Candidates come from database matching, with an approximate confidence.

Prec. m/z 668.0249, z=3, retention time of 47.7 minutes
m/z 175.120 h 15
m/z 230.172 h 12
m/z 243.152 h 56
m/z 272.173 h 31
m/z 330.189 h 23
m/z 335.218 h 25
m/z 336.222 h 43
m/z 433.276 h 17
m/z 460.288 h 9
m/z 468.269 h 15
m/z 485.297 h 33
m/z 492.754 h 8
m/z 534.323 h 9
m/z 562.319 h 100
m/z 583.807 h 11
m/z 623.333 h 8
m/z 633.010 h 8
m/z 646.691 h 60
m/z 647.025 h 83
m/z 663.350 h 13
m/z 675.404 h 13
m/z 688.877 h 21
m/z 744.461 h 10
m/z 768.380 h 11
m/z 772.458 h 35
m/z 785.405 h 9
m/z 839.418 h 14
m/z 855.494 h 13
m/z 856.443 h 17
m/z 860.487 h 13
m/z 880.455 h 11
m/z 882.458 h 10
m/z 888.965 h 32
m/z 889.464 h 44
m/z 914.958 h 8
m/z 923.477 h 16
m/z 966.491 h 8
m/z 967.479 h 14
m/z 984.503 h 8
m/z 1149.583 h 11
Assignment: [TMTpro]-QEPLM[Oxidation]VQANADGRPR
Confidence: 0.99
Also possible: none
Mass error: +7.1 ppm
Share of listed intensity explained: 64%
Backbone bonds with an ion: 9 of 14
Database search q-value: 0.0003
Source protein: Tubby protein (Tub, P50586)
Order not fixed by the main ion series: P3-L4, M5-V6, N9-D11, G12-R13
Fragment assignments:
b(2) 562.319
precursor-CH4SO+++ 13C 647.025
precursor-CH4SO+++ 646.691
y(4)++ 243.152
b(4) 772.458
y(4) 485.297
y(2) 272.173
y(8) 856.443
b(1) 433.276
y(1) 175.120
y(4)-NH3 468.269
y(9)-NH3 967.479
y(8)-NH3 839.418
b(5)-CH4SO 855.494
y(12)-H2O++ 663.350
y(7)-NH3 768.380
a(4) 744.461
a(2) 534.323
y(7) 785.405
y(9)++ 492.754
y(9)-H2O 966.491
y(9) 984.503

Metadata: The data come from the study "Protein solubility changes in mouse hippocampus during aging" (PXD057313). Sample from Mus musculus. The sample: run type: fraction series; material: hippocampus; fraction: 27. Digestion of the proteins employed trypsin. Instrument: Orbitrap Exploris 480 (fragmentation by HCD).